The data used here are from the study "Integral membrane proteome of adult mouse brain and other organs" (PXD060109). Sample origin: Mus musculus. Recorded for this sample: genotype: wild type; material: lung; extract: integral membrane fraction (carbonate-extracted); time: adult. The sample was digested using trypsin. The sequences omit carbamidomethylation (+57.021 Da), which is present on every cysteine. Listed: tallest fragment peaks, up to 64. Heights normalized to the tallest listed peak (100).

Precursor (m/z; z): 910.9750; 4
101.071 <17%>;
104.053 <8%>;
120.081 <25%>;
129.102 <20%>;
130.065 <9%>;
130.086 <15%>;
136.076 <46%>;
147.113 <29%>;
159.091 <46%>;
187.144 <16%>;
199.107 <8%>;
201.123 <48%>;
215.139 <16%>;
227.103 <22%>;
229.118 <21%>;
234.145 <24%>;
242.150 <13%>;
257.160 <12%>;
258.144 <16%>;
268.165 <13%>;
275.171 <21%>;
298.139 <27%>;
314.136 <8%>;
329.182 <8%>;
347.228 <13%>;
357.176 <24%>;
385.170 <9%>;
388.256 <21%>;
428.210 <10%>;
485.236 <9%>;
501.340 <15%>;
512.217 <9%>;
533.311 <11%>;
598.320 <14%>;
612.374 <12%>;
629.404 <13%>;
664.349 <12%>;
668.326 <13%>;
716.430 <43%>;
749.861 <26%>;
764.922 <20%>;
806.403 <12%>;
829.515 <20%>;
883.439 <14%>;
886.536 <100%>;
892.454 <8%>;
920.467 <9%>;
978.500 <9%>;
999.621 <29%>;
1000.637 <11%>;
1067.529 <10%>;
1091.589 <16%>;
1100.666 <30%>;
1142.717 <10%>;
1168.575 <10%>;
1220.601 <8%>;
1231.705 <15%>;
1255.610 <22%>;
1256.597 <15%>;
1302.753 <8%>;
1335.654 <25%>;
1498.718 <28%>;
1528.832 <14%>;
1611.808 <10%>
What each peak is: 147.113 is y1, 275.171 is y2, 388.256 is y3, 501.340 is y4, 629.404 is y5, 716.430 is y6, 829.515 is y7, 886.536 is y8, 999.621 is y9, 1100.666 is y10, 1231.705 is y11, 1302.753 is y12, 1528.832 is y14, 764.922 is y14++, 229.118 is b2, 357.176 is b3, 428.210 is b4, 485.236 is b5, 598.320 is b6, 1335.654 is b13, 668.326 is b13++, 1498.718 is b14, 749.861 is b14++, 1611.808 is b15, 806.403 is b15++, 892.454 is b17++, 129.102 is y1-H2O, 130.086 is y1-NH3, 257.160 is y2-H2O, 258.144 is y2-NH3, 612.374 is y5-NH3, 883.439 is b17-H2O++, 201.123 is a2, 329.182 is a3, 187.144 is internal TL-CO, 199.107 is internal PE-CO, 215.139 is internal TL, 227.103 is internal PE, 242.150 is internal IQ, 298.139 is internal PEA, 314.136 is internal ESP, 385.170 is internal SPEA, 101.071 is immonium Q, 104.053 is immonium M, 136.076 is immonium Y
Assignment: DIQAGLLASHVDDYLATLESPEAMTLGLSQLLQK
Reliability: high, 99%
Modified residues: none; Monoisotopic mass: 3639.8706 Da; Precursor error: +0.1 ppm; Intensity explained: 76%; Protein match: Zinc transporter ZIP4 (Slc39a4, Q78IQ7); Protein's organism: Mus musculus; Precursor neutral mass: 3639.871 Da; Order not fixed by the main ion series: D1-I2, L7-D13, A16-T17, L18-S20, P21-E22